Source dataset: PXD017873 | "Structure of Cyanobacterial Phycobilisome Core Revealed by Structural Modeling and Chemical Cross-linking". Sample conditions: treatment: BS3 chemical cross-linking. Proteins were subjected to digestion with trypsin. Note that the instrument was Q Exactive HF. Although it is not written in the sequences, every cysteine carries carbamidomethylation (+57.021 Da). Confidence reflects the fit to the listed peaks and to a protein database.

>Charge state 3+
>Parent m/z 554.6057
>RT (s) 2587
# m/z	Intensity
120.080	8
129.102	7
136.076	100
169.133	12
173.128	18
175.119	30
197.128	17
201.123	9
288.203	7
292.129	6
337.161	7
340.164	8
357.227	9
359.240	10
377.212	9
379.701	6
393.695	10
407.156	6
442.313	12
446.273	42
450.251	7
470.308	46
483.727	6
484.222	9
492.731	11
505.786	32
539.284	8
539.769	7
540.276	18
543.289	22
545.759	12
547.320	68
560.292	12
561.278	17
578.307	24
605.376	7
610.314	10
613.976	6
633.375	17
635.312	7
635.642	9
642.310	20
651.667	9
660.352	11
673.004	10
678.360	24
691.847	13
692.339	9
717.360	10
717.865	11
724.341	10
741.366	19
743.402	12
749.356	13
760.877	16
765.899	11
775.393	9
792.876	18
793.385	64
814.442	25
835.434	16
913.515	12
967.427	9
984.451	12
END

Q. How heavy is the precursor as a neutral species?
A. A neutral mass of 1660.795 Da follows from (m/z − 1.00728) × 3.

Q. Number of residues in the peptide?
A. It has 14 residues.

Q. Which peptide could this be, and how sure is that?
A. QAHLQYQDMTSAIR
Match probability: 0.99
Could also be: none found

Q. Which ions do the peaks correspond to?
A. {"immonium Y": 136.076, "y(1)": 175.119, "y(2)": 288.203, "int(QY)": 292.129, "b(3)": 337.161, "y(3)": 359.240, "int(YQD)": 407.156, "y(4)": 446.273, "b(4)": 450.251, "b(8)-H2O(2+)": 483.727, "b(8)-NH3(2+)": 484.222, "b(8)(2+)": 492.731, "y(5)": 547.320, "b(5)-H2O": 560.292, "b(5)-NH3": 561.278, "b(5)": 578.307, "y(6)-H2O": 660.352, "y(6)": 678.360, "b(6)-NH3": 724.341, "b(6)": 741.366, "y(7)": 793.385, "b(8)-NH3": 967.427, "b(8)": 984.451}

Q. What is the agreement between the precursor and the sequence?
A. That is an error of -2.3 ppm, since the calculated m/z is 554.6070.

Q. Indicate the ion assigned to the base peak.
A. Ion: immonium Y. m/z: 136.076. Corresponds to the immonium ion of tyrosine.